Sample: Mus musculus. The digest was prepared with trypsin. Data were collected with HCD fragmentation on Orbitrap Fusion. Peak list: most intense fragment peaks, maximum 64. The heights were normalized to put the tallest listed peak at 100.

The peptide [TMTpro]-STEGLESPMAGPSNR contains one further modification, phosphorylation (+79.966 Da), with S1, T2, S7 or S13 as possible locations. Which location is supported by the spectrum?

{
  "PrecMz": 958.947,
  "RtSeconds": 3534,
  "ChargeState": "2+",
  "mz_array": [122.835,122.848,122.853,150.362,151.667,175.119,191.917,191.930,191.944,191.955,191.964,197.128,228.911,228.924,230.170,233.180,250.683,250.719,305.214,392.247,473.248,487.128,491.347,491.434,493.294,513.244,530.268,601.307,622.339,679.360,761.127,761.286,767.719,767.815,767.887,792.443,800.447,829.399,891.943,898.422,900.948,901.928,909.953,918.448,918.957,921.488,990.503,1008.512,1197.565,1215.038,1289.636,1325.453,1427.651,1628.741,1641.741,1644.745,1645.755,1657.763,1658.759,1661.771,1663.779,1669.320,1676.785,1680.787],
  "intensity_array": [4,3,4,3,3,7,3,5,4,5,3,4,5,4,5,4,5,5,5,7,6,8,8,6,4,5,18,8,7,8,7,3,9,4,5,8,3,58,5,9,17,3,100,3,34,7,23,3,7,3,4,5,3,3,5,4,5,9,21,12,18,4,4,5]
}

S7 is the modified position, so the peptide reads [TMTpro]-STEGLES[Phospho]PMAGPSNR. Fits S7, not T2: b3 at 622.339, b4 at 679.360 and b5 at 792.443. A fit to b1 at 392.247, b4 at 679.360 and b5 at 792.443 is obtained with S7 and not with S1. S7 fits y5 at 530.268, y6 at 601.307 and y8 at 829.399; the alternative, S13, fails to.

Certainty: 0.99
Annotated peaks: 175.119 is y1, 305.214 is cleaved tag, 392.247 is b1, 473.248 is y4, 493.294 is b2, 513.244 is y5-NH3, 530.268 is y5, 601.307 is y6, 622.339 is b3, 679.360 is b4, 792.443 is b5, 829.399 is y8, 898.422 is y9-H3PO4, 909.953 is precursor-H3PO4++, 921.488 is b6, 990.503 is b7-H3PO4, 1197.565 is y12-H3PO4, 1289.636 is b10-H3PO4, 1427.651 is y14-H3PO4